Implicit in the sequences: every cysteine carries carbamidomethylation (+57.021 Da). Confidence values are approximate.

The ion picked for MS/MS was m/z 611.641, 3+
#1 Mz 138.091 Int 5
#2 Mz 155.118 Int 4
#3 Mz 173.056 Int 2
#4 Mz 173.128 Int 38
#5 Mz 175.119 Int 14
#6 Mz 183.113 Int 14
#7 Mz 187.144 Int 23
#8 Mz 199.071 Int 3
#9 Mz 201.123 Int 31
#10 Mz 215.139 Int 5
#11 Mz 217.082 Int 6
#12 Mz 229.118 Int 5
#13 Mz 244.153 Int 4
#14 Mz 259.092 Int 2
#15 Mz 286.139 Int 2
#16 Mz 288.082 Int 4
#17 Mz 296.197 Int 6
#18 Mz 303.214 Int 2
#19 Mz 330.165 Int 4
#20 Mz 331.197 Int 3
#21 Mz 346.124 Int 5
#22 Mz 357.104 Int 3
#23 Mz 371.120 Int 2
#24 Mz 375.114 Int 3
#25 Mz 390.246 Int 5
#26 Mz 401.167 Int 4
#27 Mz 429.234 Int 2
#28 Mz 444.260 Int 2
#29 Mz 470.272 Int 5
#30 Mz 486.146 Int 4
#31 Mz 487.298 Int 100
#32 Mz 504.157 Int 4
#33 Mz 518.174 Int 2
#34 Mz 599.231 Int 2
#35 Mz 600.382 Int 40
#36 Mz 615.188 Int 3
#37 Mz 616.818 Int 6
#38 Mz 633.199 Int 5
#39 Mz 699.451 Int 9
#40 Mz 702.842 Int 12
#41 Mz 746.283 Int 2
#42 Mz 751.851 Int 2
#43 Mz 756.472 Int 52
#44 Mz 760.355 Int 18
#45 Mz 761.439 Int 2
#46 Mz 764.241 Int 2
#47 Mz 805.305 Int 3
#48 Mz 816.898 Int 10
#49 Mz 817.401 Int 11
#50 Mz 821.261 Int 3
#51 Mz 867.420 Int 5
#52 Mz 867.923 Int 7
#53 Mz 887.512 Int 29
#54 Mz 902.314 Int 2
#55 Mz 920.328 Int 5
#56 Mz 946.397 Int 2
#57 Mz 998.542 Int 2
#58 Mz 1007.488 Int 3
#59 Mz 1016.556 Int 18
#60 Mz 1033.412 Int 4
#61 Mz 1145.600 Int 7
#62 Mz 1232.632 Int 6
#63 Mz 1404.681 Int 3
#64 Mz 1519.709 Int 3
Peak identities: 173.06 DG internal | 173.13 a2 | 175.12 y1 | 183.11 b2-H2O | 187.14 TL-CO internal | 199.07 SE-H2O internal | 201.12 b2 | 215.14 TL internal | 217.08 SE internal | 229.12 LD internal | 244.15 y4 2+ | 259.09 EE internal | 286.14 LDG internal | 288.08 DGD internal | 296.20 b3-H2O | 303.21 y2 | 330.17 TLD internal | 346.12 SEE internal | 375.11 DGDS internal | 390.25 y3 | 401.17 LDGD internal | 429.23 b4 | 444.26 y8 2+ | 470.27 y4-NH3 | 487.30 y4 | 600.38 y5 | 616.82 y11 2+ | 699.45 y6 | 702.84 y13 2+ | 756.47 y7 | 760.36 y14 2+ | 816.90 y15 2+ | 817.40 y15 2+ 13C | 867.42 y16 2+ | 867.92 y16 2+ 13C | 887.51 y8 | 946.40 b9 | 998.54 y9-H2O | 1016.56 y9 | 1145.60 y10 | 1232.63 y11 | 1404.68 y13 | 1519.71 y14
Interpretation: VTLDGDSEEMGVIPSKR - almost certain, 99%
Formula: C76H129N21O29S
Calculated monoisotopic mass: 1831.8986 Da
Share of listed intensity explained: 89%
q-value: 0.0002
Source protein: Disks large homolog 2 (Dlg2, Q91XM9)
Residues: 584-600
Species: Mus musculus
Observed mass: 1831.901 Da
Order taken from the database: G5-D6

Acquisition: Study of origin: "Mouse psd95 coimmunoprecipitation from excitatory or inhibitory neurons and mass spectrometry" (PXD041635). Sample organism: Mus musculus. Sample details: genotype: PSD95-GFP knock-in, Cre in CaMKII excitatory neurons; neuron type: excitatory; extract: GFP nanobody pull-down of PSD95 complexes. For digestion, trypsin was used. Fragment spectra were generated by HCD and measured on LTQ.